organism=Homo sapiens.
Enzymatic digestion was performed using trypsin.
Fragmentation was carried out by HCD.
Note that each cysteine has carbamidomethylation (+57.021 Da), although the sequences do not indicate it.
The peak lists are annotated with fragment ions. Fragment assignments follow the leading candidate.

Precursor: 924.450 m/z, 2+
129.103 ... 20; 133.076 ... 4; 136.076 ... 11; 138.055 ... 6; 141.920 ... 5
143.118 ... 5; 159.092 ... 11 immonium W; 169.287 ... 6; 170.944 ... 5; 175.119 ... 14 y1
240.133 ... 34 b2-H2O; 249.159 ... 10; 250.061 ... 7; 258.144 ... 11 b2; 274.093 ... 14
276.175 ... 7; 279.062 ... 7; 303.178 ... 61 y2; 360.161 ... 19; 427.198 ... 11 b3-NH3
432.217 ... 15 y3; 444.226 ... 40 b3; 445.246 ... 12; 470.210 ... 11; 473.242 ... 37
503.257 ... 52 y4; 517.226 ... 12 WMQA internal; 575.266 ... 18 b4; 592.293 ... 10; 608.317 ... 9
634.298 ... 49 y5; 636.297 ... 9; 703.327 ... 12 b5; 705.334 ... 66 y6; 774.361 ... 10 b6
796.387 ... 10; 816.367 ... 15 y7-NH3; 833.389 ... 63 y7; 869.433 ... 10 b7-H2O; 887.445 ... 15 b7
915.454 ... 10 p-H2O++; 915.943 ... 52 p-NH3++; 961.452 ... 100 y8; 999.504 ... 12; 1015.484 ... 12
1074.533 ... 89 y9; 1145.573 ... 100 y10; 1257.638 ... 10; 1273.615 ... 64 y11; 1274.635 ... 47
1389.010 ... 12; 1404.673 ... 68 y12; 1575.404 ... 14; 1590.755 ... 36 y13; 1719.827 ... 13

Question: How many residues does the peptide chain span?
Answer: 15 amino acid residues.

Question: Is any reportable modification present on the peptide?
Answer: No, none.

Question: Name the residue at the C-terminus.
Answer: It is arginine (R).

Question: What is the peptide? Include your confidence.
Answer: KEWMQALQQAMAEQR (high, 99%)